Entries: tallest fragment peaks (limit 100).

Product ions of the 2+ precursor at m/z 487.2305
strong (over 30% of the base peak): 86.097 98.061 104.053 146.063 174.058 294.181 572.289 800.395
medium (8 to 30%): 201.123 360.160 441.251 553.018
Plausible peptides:
* (ac)-MDIMFFK (prob. 99%)
Calculated mass: 972.4449 Da | Precursor mass error: +1.6 ppm | Bond coverage: 4 of 6 | Protein: diacylglycerol cholinephosphotransferase (NEZAVI_LOCUS1320, A0A9P0E578) | Residues: 1-7 | Taxon: Nezara viridula
Annotated peaks: y2+ = 294.18, y3+ = 441.25, y4+ = 572.29, y6+ = 800.40, b1+ = 174.06, a1+ = 146.06, internal-DIM = 360.16, immonium L/I = 86.10, immonium M = 104.05

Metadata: Species of origin: Nezara viridula. Recorded for this sample: material: salivary glands; sex and stage: mature female; extract: soluble protein extract, trypsin digest. The proteins underwent trypsin digestion. Acquisition was done on Q Exactive Plus.